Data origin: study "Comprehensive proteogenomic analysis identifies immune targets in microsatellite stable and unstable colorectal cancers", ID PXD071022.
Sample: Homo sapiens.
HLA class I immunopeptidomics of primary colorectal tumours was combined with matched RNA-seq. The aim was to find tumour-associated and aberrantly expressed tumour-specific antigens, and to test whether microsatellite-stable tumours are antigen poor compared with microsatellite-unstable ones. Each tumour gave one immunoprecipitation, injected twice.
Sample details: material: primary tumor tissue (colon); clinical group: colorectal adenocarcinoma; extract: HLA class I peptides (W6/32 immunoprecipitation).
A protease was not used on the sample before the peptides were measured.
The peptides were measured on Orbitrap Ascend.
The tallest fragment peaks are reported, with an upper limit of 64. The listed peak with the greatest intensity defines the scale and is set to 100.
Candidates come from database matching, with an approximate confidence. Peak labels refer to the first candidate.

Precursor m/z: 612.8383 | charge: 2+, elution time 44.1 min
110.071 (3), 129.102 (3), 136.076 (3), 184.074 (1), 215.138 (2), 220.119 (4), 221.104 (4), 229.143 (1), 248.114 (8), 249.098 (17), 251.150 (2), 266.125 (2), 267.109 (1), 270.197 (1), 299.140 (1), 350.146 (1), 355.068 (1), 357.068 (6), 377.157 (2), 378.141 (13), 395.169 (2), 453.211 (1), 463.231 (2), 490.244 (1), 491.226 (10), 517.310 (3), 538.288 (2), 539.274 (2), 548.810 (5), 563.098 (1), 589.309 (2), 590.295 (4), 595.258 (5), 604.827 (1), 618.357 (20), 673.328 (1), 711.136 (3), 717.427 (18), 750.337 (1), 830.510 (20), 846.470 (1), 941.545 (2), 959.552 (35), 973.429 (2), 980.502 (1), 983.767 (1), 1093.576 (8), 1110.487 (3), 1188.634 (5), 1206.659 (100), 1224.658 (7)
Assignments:
m/z 517.310: y4
m/z 618.357: y5 +T
m/z 717.427: y6 +V
m/z 830.510: y7 +L
m/z 959.552: y8 +E
m/z 548.810: y9^2+ +H
m/z 266.125: b2 +QH
m/z 395.169: b3 +E
m/z 1093.576: b9
m/z 941.545: y8-H2O
m/z 248.114: b2-H2O
m/z 249.098: b2-NH3
m/z 377.157: b3-H2O
m/z 378.141: b3-NH3
m/z 490.244: b4-H2O
m/z 491.226: b4-NH3
m/z 589.309: b5-H2O
m/z 590.295: b5-NH3
m/z 538.288: b9-H2O^2+
m/z 267.109: int. HE
m/z 110.071: H immonium
Possible sequences:
#1 QHELVTTQRL (prob. 99%)
Formula: C52H89N17O17 | Calculated monoisotopic mass: 1223.6622 Da | Share of listed intensity explained: 51% | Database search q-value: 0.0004 | Source protein: HAUS augmin-like complex subunit 8 (HAUS8, Q9BT25) | Protein's organism: Homo sapiens | Residues whose order the peaks leave open: T7-R9